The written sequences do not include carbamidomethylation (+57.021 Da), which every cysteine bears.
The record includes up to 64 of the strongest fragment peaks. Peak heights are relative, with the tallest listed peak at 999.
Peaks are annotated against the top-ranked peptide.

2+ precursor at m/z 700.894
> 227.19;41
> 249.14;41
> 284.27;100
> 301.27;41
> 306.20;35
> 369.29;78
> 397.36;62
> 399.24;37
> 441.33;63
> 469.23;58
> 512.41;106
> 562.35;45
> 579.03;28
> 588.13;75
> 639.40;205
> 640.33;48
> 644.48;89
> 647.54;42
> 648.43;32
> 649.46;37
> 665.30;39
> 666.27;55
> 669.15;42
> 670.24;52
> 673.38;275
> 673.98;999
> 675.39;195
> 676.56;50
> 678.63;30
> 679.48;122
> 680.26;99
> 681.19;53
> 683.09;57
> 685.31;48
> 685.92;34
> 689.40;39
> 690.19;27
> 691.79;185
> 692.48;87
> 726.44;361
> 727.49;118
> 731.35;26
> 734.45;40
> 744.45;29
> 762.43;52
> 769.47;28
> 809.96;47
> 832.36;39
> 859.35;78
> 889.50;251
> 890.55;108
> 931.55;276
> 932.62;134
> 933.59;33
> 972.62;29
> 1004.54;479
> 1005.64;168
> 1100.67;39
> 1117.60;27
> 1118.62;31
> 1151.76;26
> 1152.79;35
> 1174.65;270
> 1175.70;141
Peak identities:
301.27	y3
639.40	y6
726.44	y7
889.50	y8
1004.54	y9
1117.60	y10
1174.65	y11
644.48	y12^2
284.27	b3
397.36	b4
512.41	b5
675.39	b6
762.43	b7
859.35	b8
972.62	b9
744.45	b7-18
369.29	a4
734.45	a7
691.79	parent-18^2
640.33	y6 isotope
676.56	b6 isotope
727.49	y7 isotope
890.55	y8 isotope
1005.64	y9 isotope
1175.70	y11 isotope
Possible sequences:
#1 ILGLDYSPIQGPK: secure, 99%
Chemical formula: C65H105N15O19
Bond coverage: 10 of 12
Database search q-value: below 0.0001
Observed mass: 1399.773 Da
Order taken from the database: G11-K13

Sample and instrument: The sample originates from Eubacterium limosum. Experimental condition: strain: ATCC 8486; material: cells; medium: defined medium with 50 mM proline betaine; treatment: growth substrate proline betaine. Digestion protease: trypsin. Note that the instrument was Orbitrap Fusion. Fragment m/z values are accurate only to about 0.5.